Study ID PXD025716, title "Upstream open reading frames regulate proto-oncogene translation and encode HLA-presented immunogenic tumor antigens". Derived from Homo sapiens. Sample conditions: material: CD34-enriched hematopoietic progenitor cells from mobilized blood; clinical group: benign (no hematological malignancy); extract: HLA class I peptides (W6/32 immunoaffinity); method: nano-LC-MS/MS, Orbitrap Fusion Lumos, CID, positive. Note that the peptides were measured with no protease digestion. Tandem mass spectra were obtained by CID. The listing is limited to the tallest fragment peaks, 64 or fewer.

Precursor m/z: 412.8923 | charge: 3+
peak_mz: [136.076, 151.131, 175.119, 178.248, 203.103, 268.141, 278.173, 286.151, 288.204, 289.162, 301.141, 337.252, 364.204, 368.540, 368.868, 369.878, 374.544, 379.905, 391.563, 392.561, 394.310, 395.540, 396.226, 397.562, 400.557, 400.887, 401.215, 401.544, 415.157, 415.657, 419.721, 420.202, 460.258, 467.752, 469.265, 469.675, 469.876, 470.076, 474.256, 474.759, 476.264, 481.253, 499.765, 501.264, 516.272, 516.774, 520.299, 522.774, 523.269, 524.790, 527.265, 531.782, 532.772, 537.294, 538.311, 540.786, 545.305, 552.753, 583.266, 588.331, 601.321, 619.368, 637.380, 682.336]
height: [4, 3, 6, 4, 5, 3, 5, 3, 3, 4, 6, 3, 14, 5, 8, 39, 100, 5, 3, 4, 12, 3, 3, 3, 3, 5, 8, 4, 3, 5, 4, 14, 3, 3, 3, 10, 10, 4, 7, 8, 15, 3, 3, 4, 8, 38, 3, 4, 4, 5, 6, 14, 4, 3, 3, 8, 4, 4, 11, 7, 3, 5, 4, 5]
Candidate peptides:
#1 ERIRVYMNR | very high
Elemental formula: C52H89N19O14S
Monoisotopic mass: 1235.6557 Da
Error: -0.5 ppm
Intensity explained: 30%
Bonds covered: 8 of 8
Protein match: Nuclear nucleic acid-binding protein C1D (C1D, Q13901)
Protein positions: 88-96
Organism: Homo sapiens
Fragment ions: 175.119 = y1 | 289.162 = y2 | 420.202 = y3 | 583.266 = y4 | 682.336 = y5 | 419.721 = y6++ | 476.264 = y7++ | 369.878 = y8+++ | 286.151 = b2 | 278.173 = b4++ | 474.759 = b7++ | 531.782 = b8++ | 467.752 = y7-NH3++ | 268.141 = b2-H2O | 538.311 = b4-NH3 | 637.380 = b5-NH3 | 522.774 = b8-H2O++ | 523.269 = b8-NH3++ | 136.076 = imm. Y